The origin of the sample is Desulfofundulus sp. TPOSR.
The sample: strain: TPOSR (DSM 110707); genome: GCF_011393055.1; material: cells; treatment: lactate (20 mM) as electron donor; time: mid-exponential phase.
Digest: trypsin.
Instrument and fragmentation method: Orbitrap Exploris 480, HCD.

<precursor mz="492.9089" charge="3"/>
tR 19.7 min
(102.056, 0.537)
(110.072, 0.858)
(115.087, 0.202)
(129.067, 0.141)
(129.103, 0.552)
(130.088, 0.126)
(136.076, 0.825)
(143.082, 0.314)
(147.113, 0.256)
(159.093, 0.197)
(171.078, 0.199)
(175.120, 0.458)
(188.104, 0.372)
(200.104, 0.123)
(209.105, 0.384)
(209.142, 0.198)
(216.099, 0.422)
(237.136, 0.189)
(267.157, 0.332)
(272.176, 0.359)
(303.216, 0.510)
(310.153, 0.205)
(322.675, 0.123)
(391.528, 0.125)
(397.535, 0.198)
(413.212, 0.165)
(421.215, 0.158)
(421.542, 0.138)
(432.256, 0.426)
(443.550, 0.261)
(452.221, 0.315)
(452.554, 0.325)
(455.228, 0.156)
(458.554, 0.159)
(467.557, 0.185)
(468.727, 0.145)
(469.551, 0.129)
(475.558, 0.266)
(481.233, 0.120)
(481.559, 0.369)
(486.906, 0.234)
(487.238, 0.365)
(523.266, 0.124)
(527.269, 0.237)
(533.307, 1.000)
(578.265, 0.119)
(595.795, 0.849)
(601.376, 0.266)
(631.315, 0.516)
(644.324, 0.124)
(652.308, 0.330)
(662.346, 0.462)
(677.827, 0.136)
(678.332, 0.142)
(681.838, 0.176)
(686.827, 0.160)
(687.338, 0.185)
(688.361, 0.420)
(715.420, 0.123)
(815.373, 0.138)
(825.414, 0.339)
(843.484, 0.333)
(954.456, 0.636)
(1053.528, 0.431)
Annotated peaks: 175.120 -> y1 | 303.216 -> y2 | 432.256 -> y3 | 533.307 -> y4 | 267.157 -> y4++ | 662.346 -> y5 | 825.414 -> y6 | 413.212 -> y6++ | 954.456 -> y7 | 1053.528 -> y8 | 527.269 -> y8++ | 595.795 -> y9++ | 397.535 -> y9+++ | 631.315 -> y10++ | 421.215 -> y10+++ | 681.838 -> y11++ | 216.099 -> b2 | 523.266 -> b5 | 652.308 -> b6 | 815.373 -> b7 | 322.675 -> y5-H2O++ | 468.727 -> y7-H2O++ | 188.104 -> a2 | 486.906 -> prec-H2O+++ | 487.238 -> prec-NH3+++ | 209.105 -> internal-AH | 209.142 -> internal-HV-CO | 237.136 -> internal-HV | 310.153 -> internal-TAH | 102.056 -> E immonium | 110.072 -> H immonium | 136.076 -> Y immonium
Proposed sequence: NTAHVEYETEKR
P(correct): 99%
Close rivals: none in contention
Theoretical neutral mass: 1475.7005 Da
Precursor mass error: +3.0 ppm
Matched intensity: 64%
Neutral mass: 1475.705 Da
Residues the ladder does not order: none